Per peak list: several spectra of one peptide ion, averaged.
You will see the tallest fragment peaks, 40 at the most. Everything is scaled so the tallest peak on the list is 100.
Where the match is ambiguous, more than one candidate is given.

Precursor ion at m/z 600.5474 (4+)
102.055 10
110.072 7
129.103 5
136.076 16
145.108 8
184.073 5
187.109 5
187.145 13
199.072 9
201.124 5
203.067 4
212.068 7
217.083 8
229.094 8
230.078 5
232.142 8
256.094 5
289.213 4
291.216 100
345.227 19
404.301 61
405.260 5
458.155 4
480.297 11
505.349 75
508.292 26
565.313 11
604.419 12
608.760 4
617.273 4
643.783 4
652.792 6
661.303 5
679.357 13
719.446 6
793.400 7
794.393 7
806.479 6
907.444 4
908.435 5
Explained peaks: y1 +K[+144.1021] 291.216 | y2 +L 404.301 | y3 +T 505.349 | y4 +V 604.419 | y5 +D 719.446 | y6 +S 806.479 | b1 +[+144.1021]-S 232.142 | b2 +L 345.227 | b3 +Y 508.292 | b4 +G 565.313 | b5 +N 679.357 | b6 +N 793.400 | b7 +N 907.444 | a3 480.297 | int SE-H2O 199.072 | int VT 201.124 | int SD 203.067 | int SE 217.083 | int NN 229.094 | imm. E 102.055 | imm. Y 136.076 | intact tag 145.108 | b6 isotope 794.393 | b7 isotope 908.435
Sequence: [+144.1021]-SLYGNNNNNNAGSESDVTLK[+144.1021] [99%]
Theoretical neutral mass: 2398.1604 Da
Intensity explained: 83%
Protein: High molecular weight rhoptry protein 2 (RhopH2, C0H571)
Location: 103-122
Stretches of unproven order: N8-E14

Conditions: Material from Plasmodium falciparum was analysed. Fragmentation technique: HCD.